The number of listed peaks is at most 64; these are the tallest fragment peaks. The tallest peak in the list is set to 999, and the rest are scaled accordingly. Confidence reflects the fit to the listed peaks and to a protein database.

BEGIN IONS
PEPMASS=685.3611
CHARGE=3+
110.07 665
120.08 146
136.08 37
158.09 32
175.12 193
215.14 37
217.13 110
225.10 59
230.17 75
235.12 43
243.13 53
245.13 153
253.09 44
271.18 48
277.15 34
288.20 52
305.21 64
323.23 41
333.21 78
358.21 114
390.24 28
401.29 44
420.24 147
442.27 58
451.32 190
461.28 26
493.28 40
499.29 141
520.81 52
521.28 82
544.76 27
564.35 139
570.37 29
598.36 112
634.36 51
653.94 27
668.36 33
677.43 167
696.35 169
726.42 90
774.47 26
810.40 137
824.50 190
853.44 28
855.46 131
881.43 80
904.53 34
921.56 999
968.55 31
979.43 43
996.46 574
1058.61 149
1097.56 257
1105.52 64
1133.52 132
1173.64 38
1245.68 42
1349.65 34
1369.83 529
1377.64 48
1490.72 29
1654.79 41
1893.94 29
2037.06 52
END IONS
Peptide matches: {"(+304.21)-DEFNADHPFIYIIR": 0.99}
Mods: a TMTpro tag on the N-terminus; Elemental formula: C90[13C]7H141N21[15N]2O26; Calculated mass: 2053.0594 Da; Intensity explained: 71%; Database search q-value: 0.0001; Protein: Serpin B5 (Serpinb5, P70124); Position in protein: 346-359; Protein's organism: Mus musculus; Measured neutral mass: 2053.061 Da; Order not fixed by the main ion series: E2-F3
Assigned peaks:
* 110.07 = Imm-H
* 120.08 = Imm-F
* 136.08 = Imm-Y
* 158.09 = y1-NH3+
* 175.12 = y1+
* 217.13 = internal-PF-CO
* 225.10 = internal-DH-CO
* 235.12 = internal-HP
* 245.13 = internal-PF
* 253.09 = internal-DH
* 271.18 = y2-NH3+
* 277.15 = internal-IY
* 288.20 = y2+
* 305.21 = tag ion
* 358.21 = internal-PFI
* 390.24 = internal-IYI
* 401.29 = y3+
* 420.24 = b1+
* 461.28 = y7++
* 521.28 = internal-PFIY
* 564.35 = y4+
* 634.36 = internal-PFIYI
* 668.36 = a3+
* 677.43 = y5+
* 696.35 = b3+
* 810.40 = b4+
* 824.50 = y6+
* 853.44 = a5+
* 881.43 = b5+
* 904.53 = y7-NH3+
* 921.56 = y7+
* 979.43 = b6-NH3+
* 996.46 = b6+
* 1058.61 = y8+
* 1105.52 = a7+
* 1133.52 = b7+
* 1173.64 = y9+
* 1349.65 = a9+
* 1377.64 = b9+
* 1490.72 = b10+

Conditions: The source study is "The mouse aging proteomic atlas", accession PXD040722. The sample originates from Mus musculus. Sample conditions: strain: C57BL/6J; genotype: wild type; mixed in run: ages 6, 15, 24 and 30 months. Digest: trypsin. Spectra were acquired on Orbitrap Fusion Lumos.